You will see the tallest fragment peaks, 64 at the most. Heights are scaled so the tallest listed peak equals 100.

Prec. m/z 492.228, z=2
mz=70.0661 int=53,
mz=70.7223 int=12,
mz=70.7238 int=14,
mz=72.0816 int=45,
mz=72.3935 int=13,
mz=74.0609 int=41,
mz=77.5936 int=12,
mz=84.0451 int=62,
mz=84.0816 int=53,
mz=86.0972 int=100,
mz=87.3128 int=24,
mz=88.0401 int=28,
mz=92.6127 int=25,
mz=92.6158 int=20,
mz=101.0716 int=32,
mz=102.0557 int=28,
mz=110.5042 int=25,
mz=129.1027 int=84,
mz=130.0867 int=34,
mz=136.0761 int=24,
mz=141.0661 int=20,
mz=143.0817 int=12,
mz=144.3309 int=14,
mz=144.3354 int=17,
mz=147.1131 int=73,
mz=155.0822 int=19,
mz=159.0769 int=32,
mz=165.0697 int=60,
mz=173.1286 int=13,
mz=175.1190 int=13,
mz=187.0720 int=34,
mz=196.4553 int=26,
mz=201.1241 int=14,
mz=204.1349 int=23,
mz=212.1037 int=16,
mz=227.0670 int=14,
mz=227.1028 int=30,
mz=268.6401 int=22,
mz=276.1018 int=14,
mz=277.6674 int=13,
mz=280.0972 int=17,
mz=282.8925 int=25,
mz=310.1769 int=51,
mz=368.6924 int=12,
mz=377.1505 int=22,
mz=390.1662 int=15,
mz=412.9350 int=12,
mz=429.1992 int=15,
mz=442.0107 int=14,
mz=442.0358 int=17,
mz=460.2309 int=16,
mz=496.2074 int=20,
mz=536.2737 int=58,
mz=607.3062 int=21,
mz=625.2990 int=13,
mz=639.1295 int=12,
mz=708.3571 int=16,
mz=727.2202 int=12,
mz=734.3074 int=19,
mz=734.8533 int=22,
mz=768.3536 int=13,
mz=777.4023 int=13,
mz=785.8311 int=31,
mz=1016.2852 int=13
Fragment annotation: y1 +K (147.1131), y2 +Y (310.1769), y4 +PE (536.2737), y4^2 (268.6401), y5 +A (607.3062), y6 +T (708.3571), b2 +M[+15.9949]Q (276.1018), b3 +T (377.1505), y1-H2O (129.1027), y1-NH3 (130.0867), b2-CH4SO (212.1037), precursor-CH4SO^2 (460.2309), internal-PEY (390.1662), P immonium (70.0661), T immonium (74.0609), E-H2O immonium (84.0451), K-NH3 immonium (84.0816), Q immonium (101.0716), E immonium (102.0557), Y immonium (136.0761)
What it could be:
1) M[+15.9949]QTAPEYK (0.99)
Modifications: oxidation on M1 | Chemical formula: C42H66N10O15S | Calculated mass: 982.4430 Da | Bonds covered: 5 of 7 | Source protein: Rho GTPase-activating protein 35 (ARHGAP35, A0A671W3B9) | Protein positions: 299-306 | Species: Sparus aurata | Stretches of unproven order: M1-Q2, P5-E6

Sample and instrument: The sample was taken from Sparus aurata. Digestion enzyme: trypsin. Mass spectrometer: Q Exactive.